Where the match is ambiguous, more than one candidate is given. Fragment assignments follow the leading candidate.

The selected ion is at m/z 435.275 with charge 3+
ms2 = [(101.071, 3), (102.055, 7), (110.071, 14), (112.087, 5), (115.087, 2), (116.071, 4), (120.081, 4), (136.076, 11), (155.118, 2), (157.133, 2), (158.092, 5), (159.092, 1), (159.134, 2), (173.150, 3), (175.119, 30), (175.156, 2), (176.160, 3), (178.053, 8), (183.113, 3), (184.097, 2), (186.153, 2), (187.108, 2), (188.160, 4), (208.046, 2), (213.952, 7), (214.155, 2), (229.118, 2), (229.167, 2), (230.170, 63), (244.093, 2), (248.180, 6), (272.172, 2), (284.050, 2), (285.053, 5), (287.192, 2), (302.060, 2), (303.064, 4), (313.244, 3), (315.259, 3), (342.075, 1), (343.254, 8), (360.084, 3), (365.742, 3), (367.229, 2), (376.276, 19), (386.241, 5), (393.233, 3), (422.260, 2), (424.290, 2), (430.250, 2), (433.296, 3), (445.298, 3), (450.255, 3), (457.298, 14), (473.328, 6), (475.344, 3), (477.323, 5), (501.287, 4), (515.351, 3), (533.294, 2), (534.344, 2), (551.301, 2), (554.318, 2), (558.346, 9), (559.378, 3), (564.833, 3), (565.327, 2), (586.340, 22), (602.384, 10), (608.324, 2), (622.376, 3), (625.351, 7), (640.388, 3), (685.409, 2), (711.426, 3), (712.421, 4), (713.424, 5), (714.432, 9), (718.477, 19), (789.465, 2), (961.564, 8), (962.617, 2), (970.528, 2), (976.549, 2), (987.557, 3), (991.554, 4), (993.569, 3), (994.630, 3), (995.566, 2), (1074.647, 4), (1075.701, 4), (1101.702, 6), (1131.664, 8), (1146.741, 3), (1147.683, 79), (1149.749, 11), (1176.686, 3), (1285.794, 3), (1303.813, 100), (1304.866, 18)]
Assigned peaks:
y1: 175.119
y4: 718.477
y6: 961.564
b1: 343.254
b2: 457.298
b3: 586.340
b4: 685.409
y1-NH3: 158.092
y2-NH3: 515.351
y3-NH3: 602.384
a1: 315.259
a3: 558.346
prec: 1303.813
imm(E): 102.055
imm(R-NH3): 112.087
whole tag: 230.170
Interpretation: (+229.16)-LNEVSK(+229.16)R (0.90)
Elemental formula: C51[13C]8H104N14[15N]2O16
Calculated monoisotopic mass: 1302.8025 Da
Bond coverage: 5 of 6
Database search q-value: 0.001
Protein: Syndetin (VPS50, Q96JG6)
Residues: 830-836

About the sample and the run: Sample: Homo sapiens. Sample details: material: esophageal biopsy; multiplexed: Barrett's esophagus, paired adjacent normal and non-Barrett's control biopsies. The enzyme used for digestion was trypsin. Recorded on Q Exactive HF-X. Multiply charged fragments may be listed at their singly charged m/z, since the data were charge-deconvoluted.